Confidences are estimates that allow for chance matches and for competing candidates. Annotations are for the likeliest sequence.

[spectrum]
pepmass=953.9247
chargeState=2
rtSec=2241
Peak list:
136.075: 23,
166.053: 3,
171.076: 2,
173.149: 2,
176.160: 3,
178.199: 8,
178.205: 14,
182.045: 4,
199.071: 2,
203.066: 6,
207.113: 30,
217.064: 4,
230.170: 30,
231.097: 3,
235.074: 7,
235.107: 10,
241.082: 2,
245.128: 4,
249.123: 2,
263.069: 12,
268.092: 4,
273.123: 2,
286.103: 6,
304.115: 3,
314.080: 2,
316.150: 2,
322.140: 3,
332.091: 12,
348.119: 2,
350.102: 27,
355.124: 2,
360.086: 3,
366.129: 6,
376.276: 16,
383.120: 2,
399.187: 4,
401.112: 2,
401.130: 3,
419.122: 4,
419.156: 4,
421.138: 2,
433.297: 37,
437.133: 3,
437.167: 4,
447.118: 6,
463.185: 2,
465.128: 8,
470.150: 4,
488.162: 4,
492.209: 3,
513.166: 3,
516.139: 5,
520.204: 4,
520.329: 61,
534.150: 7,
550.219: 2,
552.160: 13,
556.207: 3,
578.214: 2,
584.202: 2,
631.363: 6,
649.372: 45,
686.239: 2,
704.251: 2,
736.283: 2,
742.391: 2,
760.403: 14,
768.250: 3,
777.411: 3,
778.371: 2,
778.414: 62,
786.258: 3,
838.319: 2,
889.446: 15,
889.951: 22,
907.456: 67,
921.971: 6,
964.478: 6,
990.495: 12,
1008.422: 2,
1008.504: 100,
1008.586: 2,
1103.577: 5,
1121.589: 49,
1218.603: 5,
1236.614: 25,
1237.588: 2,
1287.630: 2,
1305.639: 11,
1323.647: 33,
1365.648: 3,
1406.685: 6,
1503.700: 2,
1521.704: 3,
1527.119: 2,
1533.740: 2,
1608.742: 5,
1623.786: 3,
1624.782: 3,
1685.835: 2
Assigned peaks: imm. Y (136.075) | internal SD (203.066) | a2 (207.113) | internal M[Oxidation]S-H2O (217.064) | whole tag (230.170) | internal TE (231.097) | internal M[Oxidation]S (235.074) | b2 (235.107) | internal DM[Oxidation] (263.069) | internal SDL (316.150) | b3 (322.140) | internal SDM[Oxidation]-H2O (332.091) | internal YSD-H2O (348.119) | internal SDM[Oxidation] (350.102) | internal YSD (366.129) | y1 (376.276) | b4-H2O (419.156) | y2 (433.297) | internal SDM[Oxidation]S (437.133) | b4 (437.167) | internal M[Oxidation]SDL (463.185) | internal DM[Oxidation]SD (465.128) | internal YSDM[Oxidation] (513.166) | b5-CH4SO (520.204) | y3 (520.329) | a5 (556.207) | b5 (584.202) | y4-H2O (631.363) | y4 (649.372) | y5-H2O (760.403) | b7-H2O (768.250) | y5 (778.414) | b7 (786.258) | y6-H2O (889.446) | y6 (907.456) | y7-H2O (990.495) | y7 (1008.504) | y8-H2O (1103.577) | y8 (1121.589) | y9-H2O (1218.603) | y9 (1236.614) | y10-H2O (1305.639) | y10 (1323.647) | y11-CH4SO (1406.685) | y12-CH4SO (1521.704) | y13-CH4SO (1608.742)
Candidates:
1) AYSDM[Oxidation]SDLTEEESGK[TMT6plex] [99%]
PTMs: oxidation on M5 and a TMT 6/10/11-plex tag on K15
Molecular formula: C75[13C]4H124N17[15N]O34S
Theoretical neutral mass: 1905.8353 Da
Bonds covered: 13 of 14
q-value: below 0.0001
Taxon: Mus musculus

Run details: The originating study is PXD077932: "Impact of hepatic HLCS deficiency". The sample material stems from Mus musculus. Recorded for this sample: run type: fraction series; material: liver; genotype: Hlcs floxed; time: 24 h fasted; tmt mix: eGFP-injected control and iCre-injected Hlcs liver knockout; fraction: 12. Enzyme: trypsin. The instrument in this experiment was Orbitrap Fusion Lumos; ions were fragmented by HCD.